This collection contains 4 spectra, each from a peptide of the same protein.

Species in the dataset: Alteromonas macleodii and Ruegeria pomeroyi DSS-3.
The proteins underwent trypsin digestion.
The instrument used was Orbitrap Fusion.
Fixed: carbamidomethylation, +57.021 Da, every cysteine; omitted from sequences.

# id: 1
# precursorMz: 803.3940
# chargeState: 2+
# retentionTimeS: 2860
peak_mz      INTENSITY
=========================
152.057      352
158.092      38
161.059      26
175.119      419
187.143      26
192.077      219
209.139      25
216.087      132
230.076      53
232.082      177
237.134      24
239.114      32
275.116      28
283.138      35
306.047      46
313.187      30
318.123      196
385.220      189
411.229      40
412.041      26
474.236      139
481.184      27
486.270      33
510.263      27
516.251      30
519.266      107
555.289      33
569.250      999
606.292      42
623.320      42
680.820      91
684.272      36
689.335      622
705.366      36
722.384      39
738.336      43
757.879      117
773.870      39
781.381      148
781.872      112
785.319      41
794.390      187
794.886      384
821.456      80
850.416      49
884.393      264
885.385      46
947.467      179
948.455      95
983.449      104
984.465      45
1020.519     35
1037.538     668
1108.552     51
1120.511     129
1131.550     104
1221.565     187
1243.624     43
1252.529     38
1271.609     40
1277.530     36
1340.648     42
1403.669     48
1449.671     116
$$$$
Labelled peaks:
- 569.250: y4
- 1037.538: b9
- 689.335: y11^2+
- 175.119: y1
- 794.886: precursor-NH3^2+
- 884.393: y7
- 318.123: y2-NH3
- 385.220: b3
- 794.390: precursor-H2O^2+
- 1221.565: y10
- 1120.511: y9
- 519.266: b9^2+
- 983.449: y8
- 680.820: y11-NH3^2+
- 821.456: b7
- 1108.552: b10
- 738.336: y12-NH3^2+
- 606.292: b5-NH3
- 623.320: b5
- 785.319: y6
- 1271.609: b11
- 411.229: b7^2+
- 722.384: b6
- 158.092: y1-NH3
- 684.272: y5
- 705.366: b6-NH3
- 1020.519: b9-NH3
- 486.270: b4
- 239.114: internal TH
- 481.184: y3-NH3
- 510.263: b9-H2O^2+
- 209.139: internal HV-CO
- 237.134: internal HV
First choice: IDRTHVVTDAYCR
Reliability: very high
Other possibilities: n/a

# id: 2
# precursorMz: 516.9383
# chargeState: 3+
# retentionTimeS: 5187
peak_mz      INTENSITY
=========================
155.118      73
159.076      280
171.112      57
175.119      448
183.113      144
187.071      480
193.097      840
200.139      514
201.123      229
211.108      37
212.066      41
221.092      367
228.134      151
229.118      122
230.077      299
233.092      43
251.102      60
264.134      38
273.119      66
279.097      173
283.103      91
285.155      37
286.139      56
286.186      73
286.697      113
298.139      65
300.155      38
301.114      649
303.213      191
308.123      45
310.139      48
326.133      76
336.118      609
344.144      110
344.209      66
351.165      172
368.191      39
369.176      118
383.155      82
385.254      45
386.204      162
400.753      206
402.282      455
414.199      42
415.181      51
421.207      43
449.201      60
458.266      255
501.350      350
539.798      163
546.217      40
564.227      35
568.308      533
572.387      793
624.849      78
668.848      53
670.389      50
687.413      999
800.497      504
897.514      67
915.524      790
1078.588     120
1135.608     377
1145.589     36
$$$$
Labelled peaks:
- 687.413: y6
- 193.097: internal GY-CO
- 572.387: y5
- 915.524: y8
- 301.114: b3
- 336.118: internal GYD
- 568.308: y10^2+
- 200.139: internal NI-CO
- 800.497: y7
- 187.071: b2
- 402.282: y3
- 175.119: y1
- 1135.608: y10
- 221.092: internal GY
- 501.350: y4
- 230.077: internal DN
- 159.076: a2
- 458.266: y8^2+
- 201.123: internal DL-CO
- 400.753: y7^2+
- 303.213: y2
- 279.097: internal YD
- 539.798: y9^2+
- 386.204: a4
- 228.134: internal NI
- 229.118: internal DL
- 1078.588: y9
- 286.697: y5^2+
- 344.144: internal DLD
- 283.103: b3-H2O
- 624.849: y11^2+
- 286.186: y2-NH3
- 897.514: y8-H2O
- 344.209: y6^2+
- 273.119: a3
- 251.102: internal YD-CO
- 449.201: internal IGYD
- 171.112: internal IG
- 286.139: internal DAV
- 415.181: internal DLDA
- 670.389: y6-NH3
- 385.254: y3-NH3
- 414.199: b4
- 300.155: internal LDA
- 285.155: internal NIG
First choice: ADNIGYDLDAVVKR
Reliability: very high
Other possibilities: n/a

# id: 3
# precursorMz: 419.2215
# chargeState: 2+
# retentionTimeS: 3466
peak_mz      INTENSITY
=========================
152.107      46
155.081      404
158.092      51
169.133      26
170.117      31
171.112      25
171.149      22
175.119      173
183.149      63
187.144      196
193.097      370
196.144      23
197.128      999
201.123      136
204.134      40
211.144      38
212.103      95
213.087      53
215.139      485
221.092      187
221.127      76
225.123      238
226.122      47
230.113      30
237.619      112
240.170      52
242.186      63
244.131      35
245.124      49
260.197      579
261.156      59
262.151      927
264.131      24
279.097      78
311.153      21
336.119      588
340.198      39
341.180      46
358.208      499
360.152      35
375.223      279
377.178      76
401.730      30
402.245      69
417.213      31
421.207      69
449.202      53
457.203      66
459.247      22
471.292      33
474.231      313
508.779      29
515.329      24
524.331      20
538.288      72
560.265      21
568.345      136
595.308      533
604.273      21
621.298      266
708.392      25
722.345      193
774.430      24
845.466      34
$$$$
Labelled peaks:
- 336.119: internal GYD
- 260.197: y2
- 595.308: y5
- 215.139: a2
- 375.223: y3
- 225.123: b2-H2O
- 538.288: y4
- 242.186: y2-H2O
- 449.202: internal LGYD
- 708.392: y6
First choice: ELGYDIK
Reliability: very high
Other possibilities: n/a

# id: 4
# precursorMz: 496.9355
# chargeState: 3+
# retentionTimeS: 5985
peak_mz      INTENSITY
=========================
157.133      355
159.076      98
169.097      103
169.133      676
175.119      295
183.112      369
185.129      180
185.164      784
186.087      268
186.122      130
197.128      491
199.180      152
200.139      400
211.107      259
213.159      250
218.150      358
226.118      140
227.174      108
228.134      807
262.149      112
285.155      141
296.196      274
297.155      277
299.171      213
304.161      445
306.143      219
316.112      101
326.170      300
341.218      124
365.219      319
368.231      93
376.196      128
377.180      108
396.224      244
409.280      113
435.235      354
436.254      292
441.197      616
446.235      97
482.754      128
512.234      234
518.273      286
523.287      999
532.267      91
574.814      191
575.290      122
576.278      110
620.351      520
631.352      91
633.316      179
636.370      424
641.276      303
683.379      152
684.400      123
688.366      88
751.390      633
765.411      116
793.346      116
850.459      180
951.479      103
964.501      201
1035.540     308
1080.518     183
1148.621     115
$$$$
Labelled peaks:
- 523.287: y5
- 185.164: a2
- 441.197: internal PVED
- 636.370: y6
- 200.139: y2-H2O
- 183.112: y3^2+
- 218.150: y2
- 365.219: y3
- 1035.540: b10-H2O
- 641.276: internal PVEDAE
- 326.170: internal PVE
- 436.254: y4
- 213.159: b2
- 512.234: internal PVEDA
- 306.143: internal SAF
- 1080.518: y10
- 765.411: y7
- 409.280: b4
- 262.149: y5^2+
- 377.180: internal SAFA
- 951.479: y9
- 316.112: internal EDA
First choice: VLPVEDAEISAFAK
Reliability: very high
Other possibilities: n/a
Probably co-isolated: LNILANVMGKPYR, charge 3, m/z 496.95; its peaks: y1 175.119, b2 228.134, b3 341.218, y3 435.235, y5 620.351, y6 751.390, y7 850.459, y8 964.501, y10 1148.621

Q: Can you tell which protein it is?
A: Dihydrolipoyl dehydrogenase (SPO2222, Q5LRA7, Ruegeria pomeroyi).

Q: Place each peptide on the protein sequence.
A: ADNIGYDLDAVVKR (74-87), VLPVEDAEISAFAK (208-221), IDRTHVVTDAYCR (287-299), ELGYDIK (367-373).

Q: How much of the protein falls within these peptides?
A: Covered residues: 48/464 (10%).